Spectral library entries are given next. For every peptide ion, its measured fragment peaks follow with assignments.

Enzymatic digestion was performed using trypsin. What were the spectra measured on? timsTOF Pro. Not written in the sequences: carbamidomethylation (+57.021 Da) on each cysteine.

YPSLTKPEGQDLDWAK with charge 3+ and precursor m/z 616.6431
230.15(0.23)  305.18(0.14)
330.14(0.16)(b_3-H2O)  385.15(0.16)
399.22(0.16)  421.66(0.13)
449.61(0.16)  456.67(0.16)
473.63(0.13)  519.26(0.26)(y_4)
527.21(0.38)(int. PEGQD)  527.32(0.20)(int. PSLTK)
528.57(0.14)  552.31(0.14)
562.17(0.13)  570.27(0.19)
611.32(0.13)  611.97(0.18)
633.28(0.13)  634.84(0.14)
641.26(0.13)  645.33(0.13)
674.37(0.14)  694.85(0.25)
727.30(0.14)  736.89(0.14)
746.28(0.15)  747.37(0.19)(y_6)
755.32(0.40)  932.45(0.32)(y_8)
956.47(0.18)(b_9-NH3)  1013.45(0.14)
1061.50(0.32)(y_9)  1158.53(0.49)(y_10)
1159.54(0.42)  1281.63(0.68)
1286.63(0.76)(y_11)  1587.80(1.00)(y_14)
1683.86(0.43)  1684.85(0.84)(y_15)
Est. probability: 99%

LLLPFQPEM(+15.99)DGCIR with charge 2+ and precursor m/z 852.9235
227.17(0.02)(b_2)  340.26(0.02)(b_3)
373.19(0.11)(int. PFQ)  486.27(0.04)(int. LPFQ)
505.26(0.03)(y_4)  552.23(0.02)(y_9-H2O++)
556.38(0.01)  599.35(0.04)
651.25(0.01)  651.30(0.04)
684.44(0.02)(a_6)  707.84(0.02)
712.44(0.04)(b_6)  731.33(0.02)(y_12-NH3++)
767.32(0.01)(y_6)  929.41(0.08)(y_8-CH4SO)
993.41(0.38)(y_8)  1039.45(0.02)
1103.44(0.04)  1121.47(0.10)(y_9)
1268.53(0.06)(y_10)  1285.56(0.01)
1301.59(0.03)(y_11-CH4SO)  1302.59(0.06)
1348.56(0.05)(y_11-NH3)  1365.59(1.00)(y_11)
1478.67(0.27)(y_12)  1703.84(0.09)
Est. probability: 99%